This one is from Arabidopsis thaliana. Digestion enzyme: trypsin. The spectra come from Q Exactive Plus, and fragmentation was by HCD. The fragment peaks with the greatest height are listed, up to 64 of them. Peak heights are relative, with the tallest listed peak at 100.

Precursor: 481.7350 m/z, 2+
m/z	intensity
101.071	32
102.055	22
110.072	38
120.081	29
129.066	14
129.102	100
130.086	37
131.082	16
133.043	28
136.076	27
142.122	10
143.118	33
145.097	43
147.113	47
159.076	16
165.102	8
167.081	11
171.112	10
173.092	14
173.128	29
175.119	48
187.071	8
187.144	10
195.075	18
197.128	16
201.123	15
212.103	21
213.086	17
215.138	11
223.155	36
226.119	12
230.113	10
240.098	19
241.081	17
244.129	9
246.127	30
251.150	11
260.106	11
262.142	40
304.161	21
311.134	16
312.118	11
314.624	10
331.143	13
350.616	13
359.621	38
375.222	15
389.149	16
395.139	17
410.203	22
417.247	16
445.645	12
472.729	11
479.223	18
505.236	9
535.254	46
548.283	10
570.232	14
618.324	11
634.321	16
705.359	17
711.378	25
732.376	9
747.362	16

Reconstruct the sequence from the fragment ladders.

The neutral mass calculated from the precursor m/z 481.7350 and charge 2+ is 961.455 Da.

y series, read from the C-terminus, beginning at water plus a proton (19.018):
y1 147.113: +128.095 = K
y2 262.142: +115.029 = D
y3 375.222: +113.080 = L/I
y4 535.254: +160.032 = C(+57.02)
y5 634.321: +99.067 = V
y6 705.359: +71.038 = A
Last y -> MH+ (whole peptide): 257.10 = a gap, perhaps A + W, or E + Q

What the steps support is [257.10]AVC(+57.02)LDK; they leave the rest open. Each L may be isoleucine.

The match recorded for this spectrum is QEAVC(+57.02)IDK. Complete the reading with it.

257.10 = QE (calculated 257.101)
Whole peptide: calculated 961.454 Da, measured 961.455.

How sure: 99%
Interpreted peaks: 101.071 is a1 | 102.055 is E immonium | 129.102 is y1-H2O | 130.086 is y1-NH3 | 133.043 is C(cam) immonium | 147.113 is y1 | 230.113 is a2 | 240.098 is b2-H2O | 241.081 is b2-NH3 | 244.129 is y2-H2O | 262.142 is y2 | 311.134 is b3-H2O | 312.118 is b3-NH3 | 331.143 is int. AVC(+57.02) | 375.222 is y3 | 389.149 is int. C(+57.02)ID | 410.203 is b4-H2O | 472.729 is parent-H2O²⁺ | 535.254 is y4 | 570.232 is b5-H2O | 634.321 is y5 | 705.359 is y6